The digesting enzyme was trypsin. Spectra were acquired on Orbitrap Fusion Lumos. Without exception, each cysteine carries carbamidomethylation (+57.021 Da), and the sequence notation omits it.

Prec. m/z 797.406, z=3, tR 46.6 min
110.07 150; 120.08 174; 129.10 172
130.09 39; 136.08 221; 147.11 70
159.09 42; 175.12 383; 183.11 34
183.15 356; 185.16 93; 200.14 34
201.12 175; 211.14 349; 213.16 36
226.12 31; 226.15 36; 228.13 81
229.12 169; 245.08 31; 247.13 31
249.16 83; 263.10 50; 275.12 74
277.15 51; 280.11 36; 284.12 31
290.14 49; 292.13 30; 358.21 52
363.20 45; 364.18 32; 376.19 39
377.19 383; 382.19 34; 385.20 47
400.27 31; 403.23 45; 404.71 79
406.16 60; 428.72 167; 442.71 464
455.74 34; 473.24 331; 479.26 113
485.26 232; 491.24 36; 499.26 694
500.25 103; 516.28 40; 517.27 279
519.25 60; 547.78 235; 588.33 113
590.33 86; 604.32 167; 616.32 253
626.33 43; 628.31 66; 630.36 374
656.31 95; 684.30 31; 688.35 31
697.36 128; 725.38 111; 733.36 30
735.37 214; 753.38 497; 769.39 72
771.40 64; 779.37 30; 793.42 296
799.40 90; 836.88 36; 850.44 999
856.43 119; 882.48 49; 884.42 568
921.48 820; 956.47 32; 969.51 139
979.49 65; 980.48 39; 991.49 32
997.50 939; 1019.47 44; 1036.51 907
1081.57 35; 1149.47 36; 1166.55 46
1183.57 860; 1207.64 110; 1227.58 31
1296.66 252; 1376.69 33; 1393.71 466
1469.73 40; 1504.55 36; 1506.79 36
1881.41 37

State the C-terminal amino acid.
R (arginine).

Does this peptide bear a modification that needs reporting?
No, nothing to report.

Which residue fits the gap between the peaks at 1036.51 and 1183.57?
The gap comes to 147.06. The residue that fits is phenylalanine (F), residue mass 147.07.

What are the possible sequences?
DLLHHHMLPLFDAGYINIDR
Confidence: 99%

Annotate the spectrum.
850.44 [y7] | 997.50 [b8] | 1036.51 [y9] | 1183.57 [y10] | 921.48 [y8] | 499.26 [b8(2+)] | 884.42 [b7] | 753.38 [b6] | 1393.71 [y12] | 442.71 [b7(2+)] | 175.12 [y1] | 377.19 [b6(2+)] | 630.36 [y5] | 183.15 [internal-LP-CO] | 211.14 [internal-LP] | 473.24 [internal-PLFD] | 793.42 [y6] | 517.27 [y4] | 616.32 [b5] | 1296.66 [y11] | 547.78 [b9(2+)] | 136.08 [Imm-Y] | 735.37 [b12(2+)] | 201.12 [a2] | 120.08 [Imm-F] | 229.12 [b2] | 604.32 [b10(2+)] | 110.07 [Imm-H] | 969.51 [a8] | 697.36 [y12(2+)] | 856.43 [a7] | 479.26 [b4] | 588.33 [a5] | 725.38 [a6] | 1207.64 [b10] | 500.25 [y4-NH3] | 799.40 [b14(2+)] | 249.16 [internal-YI-CO] | 228.13 [internal-IN] | 275.12 [internal-HH] | 979.49 [b8-H2O] | 519.25 [internal-HHML] | 406.16 [internal-HHM] | 358.21 [internal-PLF] | 277.15 [internal-YI] | 263.10 [internal-FD] | 290.14 [y2] | 1166.55 [y10-NH3] | 403.23 [y3] | 1019.47 [y9-NH3] | 1469.73 [b12] | 376.19 [internal-LFD] | 1506.79 [y13] | 382.19 [internal-HML] | 200.14 [internal-IN-CO] | 1376.69 [y12-NH3] | 688.35 [y12-H2O(2+)] | 247.13 [internal-HH-CO] | 292.13 [internal-AGY]

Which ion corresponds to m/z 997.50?
It is b8 at m/z 997.50: the first 8 residues (DLLHHHML), charge 1+.

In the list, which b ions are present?
b2, b4, b5, b6, b7, b8, b9, b10, b12 and b14.